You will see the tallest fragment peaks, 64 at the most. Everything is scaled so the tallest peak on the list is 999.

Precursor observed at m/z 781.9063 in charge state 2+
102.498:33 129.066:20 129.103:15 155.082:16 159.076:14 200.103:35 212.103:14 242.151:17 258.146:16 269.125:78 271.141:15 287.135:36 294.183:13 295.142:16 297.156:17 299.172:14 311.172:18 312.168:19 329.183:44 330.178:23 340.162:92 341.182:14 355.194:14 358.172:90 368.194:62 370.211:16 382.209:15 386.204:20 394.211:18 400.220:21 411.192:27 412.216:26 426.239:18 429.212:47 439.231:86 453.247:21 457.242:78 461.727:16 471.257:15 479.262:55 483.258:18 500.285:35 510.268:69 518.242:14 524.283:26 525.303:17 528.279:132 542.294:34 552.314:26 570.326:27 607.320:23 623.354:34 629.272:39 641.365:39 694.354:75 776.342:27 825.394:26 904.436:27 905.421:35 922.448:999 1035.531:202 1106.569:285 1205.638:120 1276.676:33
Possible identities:
* GAASAVAIPMSQGQFK, probability 0.99
Matched intensity: 81% | Bond coverage: 12 of 15 | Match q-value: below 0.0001 | Organism: Methanococcus maripaludis | Measured neutral mass: 1561.798 Da
Ions assigned:
102.498 33 ?
129.066 20 b2
129.103 15 y1-H2O
155.082 16 ?
159.076 14 internal AS
200.103 35 b3
212.103 14 ?
242.151 17 internal AVA
258.146 16 internal SAV
269.125 78 b4-H2O
271.141 15 ?
287.135 36 b4
294.183 13 y2
295.142 16 ?
297.156 17 ?
299.172 14 ?
311.172 18 ?
312.168 19 ?
329.183 44 internal ASAV
330.178 23 a5
340.162 92 b5-H2O
341.182 14 ?
355.194 14 ?
358.172 90 b5
368.194 62 ?
370.211 16 ?
382.209 15 ?
386.204 20 ?
394.211 18 ?
400.220 21 ?
411.192 27 ?
412.216 26 ?
426.239 18 ?
429.212 47 ?
439.231 86 b6-H2O
453.247 21 ?
457.242 78 b6
461.727 16 y8 2+
471.257 15 ?
479.262 55 y4
483.258 18 ?
500.285 35 a7
510.268 69 b7-H2O
518.242 14 ?
524.283 26 ?
525.303 17 ?
528.279 132 b7
542.294 34 ?
552.314 26 ?
570.326 27 ?
607.320 23 y5
623.354 34 b8-H2O
629.272 39 internal PMSQGQ
641.365 39 b8
694.354 75 y6
776.342 27 ?
825.394 26 y7
904.436 27 y8-H2O
905.421 35 y8-NH3
922.448 999 y8
1035.531 202 y9
1106.569 285 y10
1205.638 120 y11
1276.676 33 y12

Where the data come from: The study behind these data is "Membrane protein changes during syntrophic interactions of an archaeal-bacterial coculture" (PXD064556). Species listed for the study: Nitratidesulfovibrio vulgaris str. Hildenborough and Methanococcus maripaludis S2. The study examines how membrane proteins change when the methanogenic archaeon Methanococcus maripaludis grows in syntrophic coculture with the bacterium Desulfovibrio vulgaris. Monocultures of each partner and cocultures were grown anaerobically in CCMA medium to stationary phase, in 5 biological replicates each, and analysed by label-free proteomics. Sample details: treatment: monoculture; material: whole cells; medium: CCMA medium, anaerobic, 37 °C; time: stationary phase. The protein sample was treated with trypsin for digestion. Instrument: Orbitrap Exploris 480 (fragmentation by HCD).